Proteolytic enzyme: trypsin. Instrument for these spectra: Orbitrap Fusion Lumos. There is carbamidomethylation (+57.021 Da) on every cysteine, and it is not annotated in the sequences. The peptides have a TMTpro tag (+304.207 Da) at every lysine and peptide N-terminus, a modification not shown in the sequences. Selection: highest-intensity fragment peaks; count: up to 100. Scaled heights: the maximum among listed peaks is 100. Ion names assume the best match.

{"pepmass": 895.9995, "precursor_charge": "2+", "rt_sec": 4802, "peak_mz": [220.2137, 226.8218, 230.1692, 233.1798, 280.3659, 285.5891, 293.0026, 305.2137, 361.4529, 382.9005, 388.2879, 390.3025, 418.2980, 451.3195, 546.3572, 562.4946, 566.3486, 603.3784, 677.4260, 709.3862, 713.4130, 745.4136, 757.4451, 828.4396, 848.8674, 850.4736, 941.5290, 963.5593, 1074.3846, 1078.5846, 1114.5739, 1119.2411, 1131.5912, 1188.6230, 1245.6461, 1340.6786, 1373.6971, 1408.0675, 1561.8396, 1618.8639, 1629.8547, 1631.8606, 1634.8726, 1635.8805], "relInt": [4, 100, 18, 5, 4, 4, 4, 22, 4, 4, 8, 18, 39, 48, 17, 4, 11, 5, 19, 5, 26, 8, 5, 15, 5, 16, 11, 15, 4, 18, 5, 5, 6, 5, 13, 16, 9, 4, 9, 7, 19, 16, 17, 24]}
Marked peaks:
  451.32 y1
  566.35 y2
  713.41 y3
  828.44 y4
  941.53 y5
  1131.59 y6
  1188.62 y7
  1245.65 y8
  1373.70 y9
  418.30 b1
  546.36 b2
  603.38 b3
  850.47 b5
  963.56 b6
  1078.58 b7
  1340.68 b9
  1114.57 y6-NH3
  390.30 a1
  305.21 tag ion
Candidate: IQGGW(+3.99)LDFDK 0.90
PTMs: oxidation to kynurenine on W5
Formula: C70[13C]14H129N15[15N]4O23
Theoretical neutral mass: 1789.9860 Da
Explained intensity: 51%
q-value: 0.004
Protein: Large ribosomal subunit protein uL1 (rplA, Q6MJ04)
Taxon: Bdellovibrio bacteriovorus
Observed mass: 1789.984 Da